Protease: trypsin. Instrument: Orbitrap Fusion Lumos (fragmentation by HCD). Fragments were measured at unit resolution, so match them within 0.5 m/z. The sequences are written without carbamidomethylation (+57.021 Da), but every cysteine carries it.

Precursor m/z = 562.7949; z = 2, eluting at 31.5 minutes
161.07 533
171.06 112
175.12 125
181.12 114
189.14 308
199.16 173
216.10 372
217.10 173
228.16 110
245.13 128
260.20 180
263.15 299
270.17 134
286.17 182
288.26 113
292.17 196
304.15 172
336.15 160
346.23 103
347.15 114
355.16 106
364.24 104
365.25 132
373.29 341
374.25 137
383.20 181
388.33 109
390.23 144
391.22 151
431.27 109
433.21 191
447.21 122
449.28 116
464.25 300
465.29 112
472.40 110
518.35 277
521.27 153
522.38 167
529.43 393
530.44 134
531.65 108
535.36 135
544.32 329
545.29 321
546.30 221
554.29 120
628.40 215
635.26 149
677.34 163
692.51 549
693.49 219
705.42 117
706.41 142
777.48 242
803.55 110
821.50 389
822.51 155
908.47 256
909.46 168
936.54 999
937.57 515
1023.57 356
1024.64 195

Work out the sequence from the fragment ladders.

Precursor m/z 562.7949 at 2+ works out to 1123.575 Da neutral mass.

y ladder, read from the C-terminal end, beginning with water plus a proton (19.018):
y2 260.20: +241.18 = possibly K/Q + L/I (order not shown)
y3 373.29: +113.09 = L/I
y4 472.40: +99.11 = V
y5 529.43: +57.03 = G
y6 692.51: +163.08 = Y
y7 821.50: +128.99 = E
y8 936.54: +115.04 = D
y9 1023.57: +87.03 = S
Last y ion to whole peptide (MH+): 101.01 = T

The b series is read from the N-terminus and starts from a proton (1.007):
b2 189.14: +188.13 = possibly G + M, or S + T (order not shown)
b3 304.15: +115.01 = D
b4 433.21: +129.06 = E

Sequence with mass gaps: TSDEYGVL<241.18>. Read L as L or I.

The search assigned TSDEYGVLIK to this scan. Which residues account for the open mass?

The gap of 241.18 is IK, calculated 241.179.
Its calculated mass is 1123.576 Da, and the precursor gives 1123.575.

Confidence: 0.99
Peaks accounted for: y2 = 260.20, y3 = 373.29, y4 = 472.40, y5 = 529.43, y6 = 692.51, y7 = 821.50, y8 = 936.54, y9 = 1023.57, b2 = 189.14, b3 = 304.15, b4 = 433.21, y7-18 = 803.55, b2-18 = 171.06, b3-18 = 286.17, b6-18 = 635.26, a2 = 161.07, y5 isotope = 530.44, y6 isotope = 693.49, y7 isotope = 822.51, y8 isotope = 937.57, y9 isotope = 1024.64